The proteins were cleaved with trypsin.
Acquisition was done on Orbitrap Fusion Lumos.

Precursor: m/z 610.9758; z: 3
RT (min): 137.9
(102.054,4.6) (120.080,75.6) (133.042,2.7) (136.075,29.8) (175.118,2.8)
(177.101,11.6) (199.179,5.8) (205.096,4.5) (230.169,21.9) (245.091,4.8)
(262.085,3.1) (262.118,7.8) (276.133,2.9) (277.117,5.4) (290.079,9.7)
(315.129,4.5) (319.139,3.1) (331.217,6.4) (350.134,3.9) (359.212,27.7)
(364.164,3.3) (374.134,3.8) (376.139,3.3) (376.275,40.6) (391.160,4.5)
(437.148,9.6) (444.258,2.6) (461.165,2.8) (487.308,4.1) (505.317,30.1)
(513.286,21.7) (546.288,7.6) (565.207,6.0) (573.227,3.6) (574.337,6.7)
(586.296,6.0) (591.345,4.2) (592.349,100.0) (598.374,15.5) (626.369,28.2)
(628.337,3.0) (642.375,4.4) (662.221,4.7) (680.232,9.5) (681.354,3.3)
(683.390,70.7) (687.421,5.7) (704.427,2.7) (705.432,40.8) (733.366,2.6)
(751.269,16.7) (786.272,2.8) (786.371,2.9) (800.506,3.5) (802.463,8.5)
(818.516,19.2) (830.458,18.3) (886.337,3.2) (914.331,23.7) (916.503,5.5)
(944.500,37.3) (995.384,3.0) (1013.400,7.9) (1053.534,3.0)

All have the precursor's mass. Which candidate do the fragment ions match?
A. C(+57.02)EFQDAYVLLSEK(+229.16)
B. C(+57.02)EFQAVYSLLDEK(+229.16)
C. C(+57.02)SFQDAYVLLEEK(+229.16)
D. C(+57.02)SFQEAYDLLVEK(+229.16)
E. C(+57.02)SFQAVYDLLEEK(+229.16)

A
Matched fragment ions of the b and y series: 12 for A, 5 for B, 2 for C, 3 for D and 2 for E.

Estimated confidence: firm
Matched peaks:
592.35	y3
120.08	F immonium
705.43	y4
376.28	y1
505.32	y2
136.08	Y immonium
914.33	b7
230.17	cleaved tag
818.52	y5
751.27	b6
290.08	b2
437.15	b3
680.23	b5
1013.40	b8
574.34	y3-H2O
565.21	b4
687.42	y4-H2O
277.12	EF internal
662.22	b5-H2O
102.05	E immonium
391.16	FQD internal
315.13	QDA internal
487.31	y2-H2O
350.13	DAY internal
800.51	y5-H2O
886.34	a7
262.09	a2
995.38	b8-H2O
276.13	FQ internal
133.04	a1